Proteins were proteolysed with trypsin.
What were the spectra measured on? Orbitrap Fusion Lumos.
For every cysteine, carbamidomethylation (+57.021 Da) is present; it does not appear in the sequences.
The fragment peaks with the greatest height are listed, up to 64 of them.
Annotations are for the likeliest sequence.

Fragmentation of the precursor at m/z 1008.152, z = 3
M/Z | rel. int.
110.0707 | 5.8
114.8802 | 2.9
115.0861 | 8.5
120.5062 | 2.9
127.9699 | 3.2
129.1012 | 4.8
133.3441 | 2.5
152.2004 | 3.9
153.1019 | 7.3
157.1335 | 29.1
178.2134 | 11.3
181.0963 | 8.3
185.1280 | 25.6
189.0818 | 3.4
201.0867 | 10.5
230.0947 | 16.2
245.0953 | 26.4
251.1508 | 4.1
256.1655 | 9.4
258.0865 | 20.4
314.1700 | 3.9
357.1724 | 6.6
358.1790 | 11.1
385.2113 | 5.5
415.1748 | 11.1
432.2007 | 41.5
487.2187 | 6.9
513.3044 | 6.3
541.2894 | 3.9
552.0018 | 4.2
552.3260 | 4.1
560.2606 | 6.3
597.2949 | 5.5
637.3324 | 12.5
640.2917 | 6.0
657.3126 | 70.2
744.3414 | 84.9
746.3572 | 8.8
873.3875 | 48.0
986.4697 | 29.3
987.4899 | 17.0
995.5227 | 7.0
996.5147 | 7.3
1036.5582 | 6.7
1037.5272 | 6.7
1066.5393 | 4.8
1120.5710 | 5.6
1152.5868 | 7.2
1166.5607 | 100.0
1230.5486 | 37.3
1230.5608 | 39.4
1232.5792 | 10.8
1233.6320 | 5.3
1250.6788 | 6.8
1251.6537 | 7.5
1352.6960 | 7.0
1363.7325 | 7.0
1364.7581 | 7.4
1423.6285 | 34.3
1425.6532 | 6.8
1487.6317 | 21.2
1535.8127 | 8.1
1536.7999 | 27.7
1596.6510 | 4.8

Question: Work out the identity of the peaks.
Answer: H immonium at 110.07, a2 at 157.13, b2 at 185.13, internal AE at 201.09, internal PM[+15.9949] at 245.10, internal LH at 251.15, b3 at 256.17, internal LAE at 314.17, internal PM[+15.9949]L at 358.18, b4 at 385.21, y3-NH3 at 415.17, y3 at 432.20, internal PM[+15.9949]LE at 487.22, a6 at 513.30, b6 at 541.29, y5 at 560.26, y6-NH3 at 640.29, y6 at 657.31, y7 at 744.34, y8 at 873.39, y9 at 986.47, b11 at 1036.56, b21-H2O++ at 1066.54, y11-CH4SO at 1166.56, y11 at 1230.56, y23-H2O++ at 1232.58, b13 at 1250.68, b14 at 1363.73, y13 at 1487.63, b16 at 1535.81

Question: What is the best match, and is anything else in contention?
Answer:
- ALAEGVSASLHTLLGDPCPM[+15.9949]LESPGAPCR (very high)

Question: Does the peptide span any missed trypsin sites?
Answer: It has none.